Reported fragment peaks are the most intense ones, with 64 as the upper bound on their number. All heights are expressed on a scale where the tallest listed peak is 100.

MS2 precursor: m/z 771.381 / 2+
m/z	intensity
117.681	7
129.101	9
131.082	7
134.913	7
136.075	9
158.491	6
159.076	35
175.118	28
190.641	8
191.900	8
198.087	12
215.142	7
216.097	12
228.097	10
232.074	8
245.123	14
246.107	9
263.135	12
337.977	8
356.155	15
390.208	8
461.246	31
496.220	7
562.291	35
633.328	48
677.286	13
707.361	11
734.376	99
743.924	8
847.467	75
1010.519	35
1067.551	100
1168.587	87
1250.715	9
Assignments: 175.118 y1, 390.208 y3, 461.246 y4, 562.291 y5, 633.328 y6, 734.376 y7, 847.467 y8, 1010.519 y9, 1067.551 y10, 1168.587 y11, 159.076 b2, 246.107 b3, 228.097 b3-H2O, 356.155 b4-H2O, 677.286 b7-H2O, 131.082 a2, 198.087 internal-SQ-H2O, 216.097 internal-SQ, 136.075 Imm-Y
Leading candidate: TGSQTGYLTATANTR
Certainty: confident
Mods: none | Calculated monoisotopic mass: 1540.7481 Da | Matched intensity: 84% | Cleavages seen: 12 of 14 | From protein: PLAT domain-containing protein (TRIADDRAFT_64060, B3S1S4) | Residues: 137-151 | Precursor neutral mass: 1540.747 Da | Cleavage: one end was not made by the enzyme

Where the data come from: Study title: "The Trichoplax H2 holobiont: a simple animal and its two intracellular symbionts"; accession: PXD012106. The sample was sourced from Trichoplax sp. H2. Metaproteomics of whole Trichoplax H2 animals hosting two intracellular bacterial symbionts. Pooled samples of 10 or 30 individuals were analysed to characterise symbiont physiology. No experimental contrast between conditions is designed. Conditions of this sample: material: whole animals. Proteins were digested with trypsin. The measurements used Q Exactive as the mass spectrometer and HCD for fragmentation.